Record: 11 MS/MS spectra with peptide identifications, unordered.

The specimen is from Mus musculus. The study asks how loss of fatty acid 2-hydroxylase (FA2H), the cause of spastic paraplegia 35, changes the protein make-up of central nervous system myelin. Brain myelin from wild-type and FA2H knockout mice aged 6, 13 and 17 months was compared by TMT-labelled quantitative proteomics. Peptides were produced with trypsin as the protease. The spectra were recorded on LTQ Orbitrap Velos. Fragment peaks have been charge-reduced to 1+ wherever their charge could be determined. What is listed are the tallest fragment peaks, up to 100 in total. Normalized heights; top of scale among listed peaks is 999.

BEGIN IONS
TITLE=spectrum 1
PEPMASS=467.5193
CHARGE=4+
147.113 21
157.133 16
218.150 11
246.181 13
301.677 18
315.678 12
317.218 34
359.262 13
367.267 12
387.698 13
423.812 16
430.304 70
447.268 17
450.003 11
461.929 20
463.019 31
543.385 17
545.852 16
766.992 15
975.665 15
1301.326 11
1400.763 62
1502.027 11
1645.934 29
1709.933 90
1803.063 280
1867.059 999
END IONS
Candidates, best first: {"(+229.16)-ERDM(+15.99)DELK(+229.16)K(+229.16)": "fairly high"}
Peaks accounted for: 315.678: b(3)(2+), 367.267: y(2)(2+), 423.812: y(3)(2+), 463.019: prec-H2O(4+), 545.852: y(5)(2+), 975.665: y(4), 1867.059: prec

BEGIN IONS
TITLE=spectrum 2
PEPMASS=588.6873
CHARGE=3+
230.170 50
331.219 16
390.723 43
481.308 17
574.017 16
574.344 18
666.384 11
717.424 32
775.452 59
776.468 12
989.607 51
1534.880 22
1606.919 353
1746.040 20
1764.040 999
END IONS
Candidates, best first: {"(+229.16)-TTAK(+229.16)EPSASGK(+229.16)": "fairly high"}
Peaks accounted for: 230.170: cleaved tag, 331.219: b(1), 574.344: y(4)-NH3, 666.384: b(9)(2+), 717.424: y(10)(2+), 775.452: y(6), 989.607: b(5)

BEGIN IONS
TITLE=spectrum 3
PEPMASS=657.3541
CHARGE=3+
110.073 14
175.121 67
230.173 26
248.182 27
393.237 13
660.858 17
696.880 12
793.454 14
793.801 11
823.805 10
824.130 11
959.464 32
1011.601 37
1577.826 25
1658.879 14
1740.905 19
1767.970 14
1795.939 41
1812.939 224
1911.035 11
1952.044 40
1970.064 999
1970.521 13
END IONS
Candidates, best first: {"(+229.16)-YWAGHDK(+229.16)EAAAHR": "fairly high"}
Peaks accounted for: 110.073: imm. H, 175.121: y(1), 230.173: cleaved tag, 393.237: b(1), 660.858: y(10)(2+), 959.464: b(6), 1011.601: y(7), 1577.826: y(12), 1658.879: b(11), 1795.939: b(12), 1970.064: prec

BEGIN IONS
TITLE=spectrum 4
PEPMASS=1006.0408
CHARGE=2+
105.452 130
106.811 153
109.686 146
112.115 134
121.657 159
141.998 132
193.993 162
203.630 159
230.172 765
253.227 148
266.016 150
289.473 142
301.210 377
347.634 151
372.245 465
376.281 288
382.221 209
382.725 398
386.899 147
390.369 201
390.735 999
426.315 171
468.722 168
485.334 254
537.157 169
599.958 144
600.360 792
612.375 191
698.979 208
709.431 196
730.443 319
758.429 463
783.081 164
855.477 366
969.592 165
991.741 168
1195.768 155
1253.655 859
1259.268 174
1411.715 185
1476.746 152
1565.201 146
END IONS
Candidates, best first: {"(+229.16)-AALDGTPGMIGYGMAK(+229.16)": "fairly high"}
Peaks accounted for: 230.172: cleaved tag, 301.210: b(1), 372.245: b(2), 376.281: y(1), 485.334: b(3), 600.360: b(4), 758.429: b(6), 855.477: b(7), 1253.655: y(10), 1411.715: y(12)

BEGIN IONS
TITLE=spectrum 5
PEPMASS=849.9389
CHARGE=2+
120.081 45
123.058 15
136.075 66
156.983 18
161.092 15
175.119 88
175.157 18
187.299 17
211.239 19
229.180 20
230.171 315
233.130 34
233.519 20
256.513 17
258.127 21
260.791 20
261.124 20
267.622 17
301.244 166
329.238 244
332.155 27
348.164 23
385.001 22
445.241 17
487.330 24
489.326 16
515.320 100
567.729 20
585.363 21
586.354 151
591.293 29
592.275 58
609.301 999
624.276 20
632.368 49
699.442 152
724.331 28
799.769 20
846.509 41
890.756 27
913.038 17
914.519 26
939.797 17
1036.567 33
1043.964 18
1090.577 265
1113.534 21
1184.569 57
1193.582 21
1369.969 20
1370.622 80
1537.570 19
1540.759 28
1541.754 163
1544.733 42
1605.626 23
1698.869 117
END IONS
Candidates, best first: {"(+229.16)-VWALFEDPYSSR": "high"}
Peaks accounted for: 120.081: imm. F, 136.075: imm. Y, 175.119: y(1), 230.171: cleaved tag, 233.130: int(PY-CO), 261.124: int(PY), 301.244: a(1), 329.238: b(1), 332.155: y(3)-NH3, 487.330: a(2), 515.320: b(2), 586.354: b(3), 591.293: y(5)-H2O, 592.275: y(5)-NH3, 609.301: y(5), 699.442: b(4), 724.331: y(6), 846.509: b(5), 1090.577: b(7), 1113.534: y(9), 1184.569: y(10), 1370.622: y(11), 1698.869: prec

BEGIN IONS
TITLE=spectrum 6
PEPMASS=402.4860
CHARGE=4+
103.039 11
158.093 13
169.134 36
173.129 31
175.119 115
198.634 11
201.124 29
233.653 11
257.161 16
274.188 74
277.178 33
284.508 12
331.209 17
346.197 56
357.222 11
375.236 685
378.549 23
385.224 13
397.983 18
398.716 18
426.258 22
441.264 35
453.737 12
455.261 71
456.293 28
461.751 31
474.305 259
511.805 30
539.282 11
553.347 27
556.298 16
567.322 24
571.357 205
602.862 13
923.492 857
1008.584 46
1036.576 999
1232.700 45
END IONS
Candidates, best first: {"(+229.16)-GHDRLDLPVTVR": "high"}
Peaks accounted for: 158.093: y(1)-NH3, 173.129: int(VT-CO), 175.119: y(1), 201.124: int(VT), 257.161: y(2)-NH3, 274.188: y(2), 277.178: y(5)-H2O(2+), 346.197: b(7)(3+), 357.222: y(3)-H2O, 375.236: y(3), 378.549: b(8)(3+), 397.983: prec-H2O(4+), 453.737: b(6)-NH3(2+), 456.293: y(4)-H2O, 474.305: y(4), 539.282: b(3), 553.347: y(5)-H2O, 567.322: b(8)(2+), 571.357: y(5), 923.492: b(6), 1008.584: a(7), 1036.576: b(7), 1232.700: b(9)

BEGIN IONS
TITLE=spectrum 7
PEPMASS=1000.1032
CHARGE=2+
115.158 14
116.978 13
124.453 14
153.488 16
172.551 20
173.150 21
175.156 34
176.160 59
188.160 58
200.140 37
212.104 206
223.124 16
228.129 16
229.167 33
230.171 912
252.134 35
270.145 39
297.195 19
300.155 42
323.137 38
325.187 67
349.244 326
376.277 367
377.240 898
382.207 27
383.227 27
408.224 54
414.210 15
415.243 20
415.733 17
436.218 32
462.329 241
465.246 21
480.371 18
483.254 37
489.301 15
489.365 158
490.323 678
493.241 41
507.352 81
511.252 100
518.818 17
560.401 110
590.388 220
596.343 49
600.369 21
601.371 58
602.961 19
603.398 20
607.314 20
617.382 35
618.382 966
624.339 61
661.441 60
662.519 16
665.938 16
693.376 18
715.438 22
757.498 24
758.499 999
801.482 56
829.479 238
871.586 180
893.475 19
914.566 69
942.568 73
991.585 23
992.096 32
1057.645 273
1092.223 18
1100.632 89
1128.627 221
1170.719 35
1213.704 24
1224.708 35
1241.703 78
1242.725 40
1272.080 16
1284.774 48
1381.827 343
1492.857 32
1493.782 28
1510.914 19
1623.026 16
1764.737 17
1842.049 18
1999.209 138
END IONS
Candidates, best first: {"(+229.16)-FIQPNIGELPTALK(+229.16)": "high"}
Peaks accounted for: 212.104: int(PN), 230.171: cleaved tag, 252.134: int(PTA-H2O), 270.145: int(PTA), 300.155: int(IGE), 325.187: int(PNI), 349.244: a(1), 376.277: y(1), 377.240: b(1), 382.207: int(PNIG), 383.227: int(LPTA), 462.329: a(2), 489.365: y(2), 490.323: b(2), 511.252: int(PNIGE), 560.401: y(3), 590.388: a(3), 600.369: b(3)-H2O, 618.382: b(3), 624.339: int(PNIGEL), 661.441: y(4), 715.438: b(4), 758.499: y(5), 801.482: a(5), 829.479: b(5), 871.586: y(6), 914.566: a(6), 942.568: b(6), 991.585: prec-NH3(2+), 1057.645: y(8), 1100.632: a(8), 1128.627: b(8), 1170.719: y(9), 1241.703: b(9), 1284.774: y(10), 1381.827: y(11), 1492.857: b(12)-H2O, 1999.209: prec

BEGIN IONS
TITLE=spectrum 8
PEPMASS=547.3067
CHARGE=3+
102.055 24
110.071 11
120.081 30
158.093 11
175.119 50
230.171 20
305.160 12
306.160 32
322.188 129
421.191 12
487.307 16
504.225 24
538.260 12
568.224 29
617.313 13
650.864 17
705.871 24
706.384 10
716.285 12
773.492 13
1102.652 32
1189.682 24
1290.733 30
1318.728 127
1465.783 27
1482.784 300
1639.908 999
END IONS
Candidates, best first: {"(+229.16)-GK(+229.16)ESLESEFR": "high"}
Peaks accounted for: 102.055: imm. E, 120.081: imm. F, 158.093: y(1)-NH3, 175.119: y(1), 230.171: cleaved tag, 305.160: y(2)-NH3, 322.188: y(2), 487.307: b(5)(2+), 538.260: y(4), 650.864: b(8)-H2O(2+), 773.492: b(3), 1102.652: b(6), 1189.682: b(7), 1290.733: a(8), 1318.728: b(8), 1465.783: b(9), 1639.908: prec

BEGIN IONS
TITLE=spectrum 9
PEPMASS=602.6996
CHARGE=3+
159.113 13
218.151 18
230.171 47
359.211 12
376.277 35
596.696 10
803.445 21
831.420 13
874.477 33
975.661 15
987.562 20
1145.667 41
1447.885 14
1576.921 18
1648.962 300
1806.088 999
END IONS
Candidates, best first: {"(+229.16)-ETELELK(+229.16)EK(+229.16)": "fairly high"}
Peaks accounted for: 230.171: cleaved tag, 359.211: b(1), 376.277: y(1), 596.696: prec-H2O(3+), 831.420: b(5), 975.661: y(4), 1447.885: y(8), 1806.088: prec

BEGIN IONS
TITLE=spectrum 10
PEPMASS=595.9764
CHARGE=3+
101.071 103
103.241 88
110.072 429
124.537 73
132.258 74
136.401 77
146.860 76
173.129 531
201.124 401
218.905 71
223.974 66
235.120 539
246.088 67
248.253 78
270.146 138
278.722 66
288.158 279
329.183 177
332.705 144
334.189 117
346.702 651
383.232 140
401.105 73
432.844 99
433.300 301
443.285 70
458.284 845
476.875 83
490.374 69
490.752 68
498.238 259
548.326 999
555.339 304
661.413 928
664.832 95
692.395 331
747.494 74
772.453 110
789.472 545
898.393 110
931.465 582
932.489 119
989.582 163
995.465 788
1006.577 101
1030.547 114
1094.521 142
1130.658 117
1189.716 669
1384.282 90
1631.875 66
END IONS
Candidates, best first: {"(+229.16)-IDPHVPNEM(+15.99)LYGR": "fairly high"}
Peaks accounted for: 110.072: imm. H, 334.189: int(PHV), 346.702: b(4)(2+), 458.284: b(2), 498.238: y(8)(2+), 555.339: b(3), 664.832: y(11)(2+), 692.395: b(4), 931.465: y(8)-CH4SO, 995.465: y(8), 1094.521: y(9)

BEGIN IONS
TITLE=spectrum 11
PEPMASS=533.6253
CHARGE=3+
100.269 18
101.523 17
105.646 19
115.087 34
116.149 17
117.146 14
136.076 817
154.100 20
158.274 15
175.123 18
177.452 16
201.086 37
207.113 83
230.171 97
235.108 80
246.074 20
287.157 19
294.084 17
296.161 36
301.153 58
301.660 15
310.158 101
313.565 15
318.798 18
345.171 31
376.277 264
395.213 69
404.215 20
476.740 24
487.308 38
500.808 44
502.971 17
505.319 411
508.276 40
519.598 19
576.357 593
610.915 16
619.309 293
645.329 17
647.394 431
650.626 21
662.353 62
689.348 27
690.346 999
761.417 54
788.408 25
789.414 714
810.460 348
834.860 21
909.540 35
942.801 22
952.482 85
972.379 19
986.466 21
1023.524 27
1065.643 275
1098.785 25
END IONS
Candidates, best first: {"(+229.16)-C(+71.04)SQAVYAAEK(+229.16)": "high"}
Peaks accounted for: 136.076: imm. Y, 201.086: int(AE), 207.113: int(YA-CO), 230.171: cleaved tag, 235.108: int(YA), 376.277: y(1), 404.215: b(1), 487.308: y(2)-H2O, 505.319: y(2), 576.357: y(3), 619.309: b(3), 647.394: y(4), 662.353: a(4), 690.346: b(4), 761.417: a(5), 789.414: b(5), 810.460: y(5), 952.482: b(6), 1023.524: b(7)